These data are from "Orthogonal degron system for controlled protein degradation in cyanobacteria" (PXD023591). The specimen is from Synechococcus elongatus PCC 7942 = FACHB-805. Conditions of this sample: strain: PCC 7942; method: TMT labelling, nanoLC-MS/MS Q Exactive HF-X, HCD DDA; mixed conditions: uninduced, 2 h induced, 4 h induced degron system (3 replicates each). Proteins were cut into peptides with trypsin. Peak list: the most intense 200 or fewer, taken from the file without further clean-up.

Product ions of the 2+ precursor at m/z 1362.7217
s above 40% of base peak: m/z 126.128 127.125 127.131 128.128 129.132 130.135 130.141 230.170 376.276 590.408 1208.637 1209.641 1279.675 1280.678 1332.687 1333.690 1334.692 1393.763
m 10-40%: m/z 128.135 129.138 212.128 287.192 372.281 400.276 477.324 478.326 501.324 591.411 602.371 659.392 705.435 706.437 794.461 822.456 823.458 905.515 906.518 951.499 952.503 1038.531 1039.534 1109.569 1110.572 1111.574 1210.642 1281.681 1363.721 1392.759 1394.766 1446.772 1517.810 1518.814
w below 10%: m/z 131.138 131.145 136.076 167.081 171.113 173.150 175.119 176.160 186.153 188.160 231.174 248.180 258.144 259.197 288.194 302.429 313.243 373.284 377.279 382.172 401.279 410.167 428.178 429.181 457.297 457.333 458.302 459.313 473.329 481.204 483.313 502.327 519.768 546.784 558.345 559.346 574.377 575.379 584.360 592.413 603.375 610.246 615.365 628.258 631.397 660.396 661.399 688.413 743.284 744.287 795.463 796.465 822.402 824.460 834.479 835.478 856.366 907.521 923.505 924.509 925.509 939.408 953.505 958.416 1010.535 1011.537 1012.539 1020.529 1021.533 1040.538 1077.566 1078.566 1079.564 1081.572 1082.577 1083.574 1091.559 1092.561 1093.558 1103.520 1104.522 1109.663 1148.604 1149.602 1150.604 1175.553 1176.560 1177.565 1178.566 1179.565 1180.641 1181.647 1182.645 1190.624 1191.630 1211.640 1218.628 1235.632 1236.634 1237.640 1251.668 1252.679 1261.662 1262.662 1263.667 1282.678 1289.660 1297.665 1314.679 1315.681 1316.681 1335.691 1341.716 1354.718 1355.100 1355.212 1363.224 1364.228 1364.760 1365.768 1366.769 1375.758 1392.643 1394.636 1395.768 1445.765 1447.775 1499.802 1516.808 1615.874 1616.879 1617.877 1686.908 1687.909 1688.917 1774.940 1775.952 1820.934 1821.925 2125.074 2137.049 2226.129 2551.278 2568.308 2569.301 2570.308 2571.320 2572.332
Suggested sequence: [TMT6plex]-GLTTGYESAVAIPSAGDAEDLTK[TMT6plex]
Estimated confidence: near certain
Mods: a TMT 6/10/11-plex tag on the N-terminus and a TMT 6/10/11-plex tag on K23; Chemical formula: C113[13C]8H196N26[15N]2O42; Mass error: +0.6 ppm; Explained intensity: 85%; Cleavages seen: 21 of 22; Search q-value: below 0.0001; Protein: Photosystem II extrinsic protein O (psbO, P11472); Species: Synechococcus elongatus; Observed mass: 2723.429 Da; Order not fixed by the main ion series: G16-D17
Matched peaks: 376.276 y1, 477.324 y2, 590.408 y3, 705.435 y4, 834.479 y5, 905.515 y6, 1077.566 y8, 1148.604 y9, 1235.632 y10, 1332.687 y11, 1445.765 y12, 1516.808 y13, 1615.874 y14, 1686.908 y15, 287.192 b1, 400.276 b2, 501.324 b3, 602.371 b4, 659.392 b5, 822.456 b6, 951.499 b7, 1038.531 b8, 1109.569 b9, 1208.637 b10, 1279.675 b11, 1392.759 b12, 459.313 y2-H2O, 688.413 y4-NH3, 1314.679 y11-H2O, 483.313 b3-H2O, 584.360 b4-H2O, 1091.559 b9-H2O, 1190.624 b10-H2O, 1261.662 b11-H2O, 259.197 a1, 372.281 a2, 473.329 a3, 574.377 a4, 631.397 a5, 794.461 a6, 923.505 a7, 1010.535 a8, 1081.572 a9, 1180.641 a10, 1364.760 a12, 171.113 int. AV, 258.144 int. SAV, 428.178 int. PSAGD, 136.076 immonium Y, 230.170 intact tag, 126.128 reporter, 127.125 reporter, 127.131 reporter, 128.128 reporter, 128.135 reporter, 129.132 reporter, 129.138 reporter, 130.135 reporter, 130.141 reporter, 131.138 reporter, 131.145 reporter, 231.174 intact tag+i, 288.194 b1+i, 373.284 a2+i, 377.279 y1+i, 401.279 b2+i, 429.181 int. PSAGD+i, 478.326 y2+i, 502.327 b3+i, 575.379 a4+i, 591.411 y3+i, 592.413 y3+2i, 603.375 b4+i, 660.396 b5+i, 661.399 b5+2i, 706.437 y4+i, 795.463 a6+i, 796.465 a6+2i, 823.458 b6+i, 824.460 b6+2i, 835.478 y5+i, 906.518 y6+i, 907.521 y6+2i, 924.509 a7+i, 925.509 a7+2i, 952.503 b7+i, 953.505 b7+2i, 1011.537 a8+i, 1012.539 a8+2i, 1039.534 b8+i, 1040.538 b8+2i, 1078.566 y8+i, 1079.564 y8+2i, 1082.577 a9+i, 1083.574 a9+2i, 1092.561 b9-H2O+i, 1093.558 b9-H2O+2i, 1110.572 b9+i, 1111.574 b9+2i, 1149.602 y9+i, 1150.604 y9+2i, 1181.647 a10+i, 1182.645 a10+2i, 1191.630 b10-H2O+i, 1209.641 b10+i, 1210.642 b10+2i, 1211.640 b10+3i, 1236.634 y10+i, 1237.640 y10+2i, 1262.662 b11-H2O+i, 1263.667 b11-H2O+2i, 1280.678 b11+i, 1281.681 b11+2i, 1282.678 b11+3i, 1315.681 y11-H2O+i, 1316.681 y11-H2O+2i, 1333.690 y11+i, 1334.692 y11+2i, 1335.691 y11+3i, 1517.810 y13+i, 1518.814 y13+2i, 1687.909 y15+i, 1688.917 y15+2i